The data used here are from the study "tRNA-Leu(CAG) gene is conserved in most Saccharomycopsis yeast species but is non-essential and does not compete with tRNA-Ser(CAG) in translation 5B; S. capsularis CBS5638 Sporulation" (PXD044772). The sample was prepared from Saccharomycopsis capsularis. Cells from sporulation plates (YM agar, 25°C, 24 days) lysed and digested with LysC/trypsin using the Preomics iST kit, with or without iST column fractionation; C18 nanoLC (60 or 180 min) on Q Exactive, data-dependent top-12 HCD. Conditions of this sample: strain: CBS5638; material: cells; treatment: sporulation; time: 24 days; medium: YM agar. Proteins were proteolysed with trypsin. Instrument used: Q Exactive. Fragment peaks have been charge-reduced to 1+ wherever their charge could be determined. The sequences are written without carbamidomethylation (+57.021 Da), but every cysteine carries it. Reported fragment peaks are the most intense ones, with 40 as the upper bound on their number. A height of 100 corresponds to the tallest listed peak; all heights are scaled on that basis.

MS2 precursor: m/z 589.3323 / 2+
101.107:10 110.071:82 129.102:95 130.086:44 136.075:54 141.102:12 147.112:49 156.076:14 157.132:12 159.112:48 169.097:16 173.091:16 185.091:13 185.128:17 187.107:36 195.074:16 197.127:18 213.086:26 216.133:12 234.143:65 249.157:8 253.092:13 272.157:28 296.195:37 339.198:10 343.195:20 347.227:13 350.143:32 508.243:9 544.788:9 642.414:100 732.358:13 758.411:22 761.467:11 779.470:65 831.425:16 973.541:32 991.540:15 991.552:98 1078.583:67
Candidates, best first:
- VSPDHPVVISK - almost certain, 99%
Mods: none | Precursor error: -0.2 ppm | Bonds covered: 8 of 10 | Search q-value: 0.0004 | From protein: Carbamoyl phosphate synthase arginine-specific large chain (DASC09_018130, A0AAV5QI21) | Location: 786-796 | Measured neutral mass: 1176.650 Da | Order not shown by the fragments: P3-D4, P6-V7
Peak annotations:
| m/z | ion |
|---|---|
| 147.112 | y1 |
| 234.143 | y2 |
| 347.227 | y3 |
| 642.414 | y6 |
| 779.470 | y7 |
| 991.552 | y9 |
| 1078.583 | y10 |
| 187.107 | b2 |
| 732.358 | b7 |
| 831.425 | b8 |
| 129.102 | y1-H2O |
| 130.086 | y1-NH3 |
| 216.133 | y2-H2O |
| 761.467 | y7-H2O |
| 973.541 | y9-H2O |
| 169.097 | b2-H2O |
| 159.112 | a2 |
| 185.091 | int. SP |
| 197.127 | int. PV |
| 213.086 | int. PD |
| 253.092 | int. DH |
| 296.195 | int. PVV |
| 350.143 | int. PDH |
| 101.107 | Imm-K |
| 110.071 | Imm-H |